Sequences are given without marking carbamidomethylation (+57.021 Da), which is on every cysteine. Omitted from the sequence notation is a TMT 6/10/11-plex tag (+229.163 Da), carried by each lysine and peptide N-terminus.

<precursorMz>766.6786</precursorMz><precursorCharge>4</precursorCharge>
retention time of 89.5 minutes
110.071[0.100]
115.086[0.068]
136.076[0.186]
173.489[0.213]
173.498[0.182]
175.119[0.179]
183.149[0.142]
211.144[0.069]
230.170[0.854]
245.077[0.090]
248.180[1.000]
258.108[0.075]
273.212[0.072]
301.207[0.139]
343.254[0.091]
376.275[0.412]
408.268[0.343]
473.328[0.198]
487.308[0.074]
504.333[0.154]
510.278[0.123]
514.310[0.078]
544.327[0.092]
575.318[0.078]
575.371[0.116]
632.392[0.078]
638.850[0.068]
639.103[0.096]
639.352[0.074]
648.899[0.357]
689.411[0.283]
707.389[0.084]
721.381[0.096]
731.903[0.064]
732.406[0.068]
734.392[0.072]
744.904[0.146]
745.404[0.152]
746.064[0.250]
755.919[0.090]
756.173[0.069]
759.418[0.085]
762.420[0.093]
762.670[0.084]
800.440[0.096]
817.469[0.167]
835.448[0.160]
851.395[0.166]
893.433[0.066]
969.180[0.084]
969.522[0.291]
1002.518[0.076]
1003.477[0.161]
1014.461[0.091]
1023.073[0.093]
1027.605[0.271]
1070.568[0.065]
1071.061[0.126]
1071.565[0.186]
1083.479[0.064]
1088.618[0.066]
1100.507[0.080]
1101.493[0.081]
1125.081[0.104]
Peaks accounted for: 230.170 whole tag; 376.275 y1; 408.268 y5(2+); 473.328 y2; 745.404 b13(2+) 13C; 744.904 b13(2+); 301.207 b1; 510.278 b8(2+); 1125.081 b21(2+); 721.381 b5; 762.420 parent-NH3(4+); 1023.073 y18(2+); 762.670 parent-NH3(4+) 13C; 1002.518 b8-NH3; 273.212 a1; 732.406 y12(2+) 13C; 1088.618 y8; 731.903 y12(2+)
Putative peptide: AMSTTAARPTSLAISSSLASDSVRPK (high, 90%)
Modified residues: only the fixed ones | Chemical formula: C124[13C]8H229N35[15N]2O43S | Theoretical neutral mass: 3062.6800 Da | Explained intensity: 32% | Observed mass: 3062.685 Da | Stretches of unproven order: M2-T5, A6-R8, P9-A13, S15-L18, A19-D21, S22-R24

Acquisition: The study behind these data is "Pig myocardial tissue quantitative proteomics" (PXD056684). The sample derives from Sus scrofa domesticus. Sample conditions: strain: Large White; material: myocardial tissue. Proteolysis: trypsin. MS/MS on Orbitrap Fusion, fragmentation by HCD.